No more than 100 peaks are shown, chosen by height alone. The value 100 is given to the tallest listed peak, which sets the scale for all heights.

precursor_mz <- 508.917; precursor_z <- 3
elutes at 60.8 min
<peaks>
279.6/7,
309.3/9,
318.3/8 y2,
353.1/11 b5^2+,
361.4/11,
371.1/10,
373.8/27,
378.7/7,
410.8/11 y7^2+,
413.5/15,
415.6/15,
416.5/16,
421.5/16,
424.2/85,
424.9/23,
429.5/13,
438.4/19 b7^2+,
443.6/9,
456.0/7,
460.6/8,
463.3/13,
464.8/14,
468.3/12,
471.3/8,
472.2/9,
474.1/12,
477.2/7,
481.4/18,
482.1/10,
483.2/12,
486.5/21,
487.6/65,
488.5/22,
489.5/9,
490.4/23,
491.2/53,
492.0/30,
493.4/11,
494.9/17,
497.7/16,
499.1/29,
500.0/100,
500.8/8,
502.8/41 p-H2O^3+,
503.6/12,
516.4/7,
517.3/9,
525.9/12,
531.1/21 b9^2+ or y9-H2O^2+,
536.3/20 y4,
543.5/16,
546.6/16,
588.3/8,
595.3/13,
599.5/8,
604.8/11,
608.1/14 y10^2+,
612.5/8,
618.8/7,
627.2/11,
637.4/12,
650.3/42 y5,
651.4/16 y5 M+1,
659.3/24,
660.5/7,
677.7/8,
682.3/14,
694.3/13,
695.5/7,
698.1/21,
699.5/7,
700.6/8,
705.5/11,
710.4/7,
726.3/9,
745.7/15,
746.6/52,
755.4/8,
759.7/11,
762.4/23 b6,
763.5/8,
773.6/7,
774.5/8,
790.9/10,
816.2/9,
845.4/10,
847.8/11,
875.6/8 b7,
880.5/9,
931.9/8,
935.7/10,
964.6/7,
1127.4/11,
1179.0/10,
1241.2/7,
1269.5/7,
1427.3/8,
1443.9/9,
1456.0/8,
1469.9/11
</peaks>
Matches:
1. M(ox)YK(+8)EEGLNAFYK(+8) (0.99)
Formula: C57[13C]12H101N11[15N]4O21S; Theoretical neutral mass: 1523.7301 Da; Matched intensity: 15%; Protein's organism: Mus musculus; Measured neutral mass: 1523.729 Da; Order taken from the database: M1-Y2, K3-E5, A9-F10, Y11-K12

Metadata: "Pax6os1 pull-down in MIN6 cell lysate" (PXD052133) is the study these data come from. The sample derives from Mus musculus. RNA pull-down to identify proteins binding the lncRNA Pax6os1 in the mouse insulinoma beta cell line MIN6. In vitro transcribed aptamer-tagged Pax6os1 or a control Slc16a1 3' UTR RNA was incubated with heavy or light SILAC-labelled MIN6 lysates respectively, and the eluates were mixed and analysed in two replicate sets. Conditions of this sample: strain: MIN6; material: cell lysate; treatment: RNA pull-down; bait: Pax6os1 (heavy) mixed with Slc16a1 3' UTR control (light). Peptides were generated by digestion with trypsin. Fragment spectra were generated by CID and measured on Orbitrap Fusion. The fragment scans are low resolution (about ±0.5 m/z).